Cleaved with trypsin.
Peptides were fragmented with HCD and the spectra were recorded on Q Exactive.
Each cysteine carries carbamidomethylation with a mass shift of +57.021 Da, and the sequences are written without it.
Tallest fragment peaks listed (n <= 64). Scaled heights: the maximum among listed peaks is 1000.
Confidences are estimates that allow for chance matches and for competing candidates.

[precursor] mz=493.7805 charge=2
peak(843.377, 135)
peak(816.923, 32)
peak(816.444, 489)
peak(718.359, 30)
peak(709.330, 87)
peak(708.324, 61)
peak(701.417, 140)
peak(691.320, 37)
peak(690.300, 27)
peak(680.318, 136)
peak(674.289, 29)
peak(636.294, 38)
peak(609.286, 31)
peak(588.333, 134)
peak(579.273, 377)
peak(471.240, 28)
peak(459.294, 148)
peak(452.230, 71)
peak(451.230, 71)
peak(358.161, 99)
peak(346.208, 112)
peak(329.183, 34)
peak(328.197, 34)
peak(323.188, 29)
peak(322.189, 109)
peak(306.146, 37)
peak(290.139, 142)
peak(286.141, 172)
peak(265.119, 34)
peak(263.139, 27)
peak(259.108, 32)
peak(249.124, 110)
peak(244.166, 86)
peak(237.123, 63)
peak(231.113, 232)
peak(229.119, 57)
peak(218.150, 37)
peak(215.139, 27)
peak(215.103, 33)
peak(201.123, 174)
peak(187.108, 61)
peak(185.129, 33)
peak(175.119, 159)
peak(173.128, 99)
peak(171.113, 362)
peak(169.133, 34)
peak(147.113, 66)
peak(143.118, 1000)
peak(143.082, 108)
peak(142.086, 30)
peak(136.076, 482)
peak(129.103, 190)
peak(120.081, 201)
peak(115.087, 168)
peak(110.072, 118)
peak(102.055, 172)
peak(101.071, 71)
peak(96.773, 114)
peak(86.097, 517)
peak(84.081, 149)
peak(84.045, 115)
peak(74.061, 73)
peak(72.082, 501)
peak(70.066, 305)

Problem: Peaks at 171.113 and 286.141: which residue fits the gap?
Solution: Gap 115.028: aspartate (D), residue mass 115.027.

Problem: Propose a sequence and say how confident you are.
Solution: AVDIEIQAK
Estimated probability: 0.99
Also possible: -

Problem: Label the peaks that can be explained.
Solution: 72.082 (Imm-V), 84.045 (Imm-E-H2O), 84.081 (Imm-K-NH3), 86.097 (Imm-L/I), 101.071 (Imm-Q), 102.055 (Imm-E), 129.103 (y1-H2O), 143.118 (a2), 147.113 (y1), 171.113 (b2), 187.108 (VD-CO internal), 201.123 (y2-NH3), 215.103 (VD internal), 218.150 (y2), 229.119 (DI internal), 286.141 (b3), 328.197 (y3-H2O), 329.183 (y3-NH3), 346.208 (y3), 358.161 (DIE internal), 459.294 (y4), 588.333 (y5), 701.417 (y6), 816.444 (y7)

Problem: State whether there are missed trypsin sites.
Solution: It has none.